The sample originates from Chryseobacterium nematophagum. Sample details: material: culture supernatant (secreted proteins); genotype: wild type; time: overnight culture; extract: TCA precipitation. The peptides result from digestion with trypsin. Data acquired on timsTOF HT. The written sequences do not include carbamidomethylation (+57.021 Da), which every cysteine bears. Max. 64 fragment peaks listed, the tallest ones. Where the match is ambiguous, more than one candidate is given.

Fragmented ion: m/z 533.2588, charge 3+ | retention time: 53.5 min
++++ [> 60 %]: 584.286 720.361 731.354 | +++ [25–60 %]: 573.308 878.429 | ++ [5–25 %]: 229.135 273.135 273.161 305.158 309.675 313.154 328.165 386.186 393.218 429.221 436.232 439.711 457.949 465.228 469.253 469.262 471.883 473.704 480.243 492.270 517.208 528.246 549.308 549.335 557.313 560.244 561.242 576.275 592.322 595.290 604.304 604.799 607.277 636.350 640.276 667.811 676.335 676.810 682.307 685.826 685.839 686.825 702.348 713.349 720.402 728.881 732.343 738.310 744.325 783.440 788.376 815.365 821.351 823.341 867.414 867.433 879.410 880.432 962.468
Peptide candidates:
1. KYTPTEFFDFFR: 90%
Modified residues: none | Calculated mass: 1596.7613 Da | Precursor mass error: -4.2 ppm | Matched intensity: 46% | Stretches of unproven order: K1-T3, P4-E6, F10-R12
Peak assignments: 305.158 y2-NH3, 393.218 b3, 439.711 y6²⁺, 469.253 y3, 573.308 b5-H2O, 584.286 y4, 702.348 b6-H2O, 713.349 y5-H2O, 720.361 b6, 731.354 y5, 867.433 b7, 878.429 y6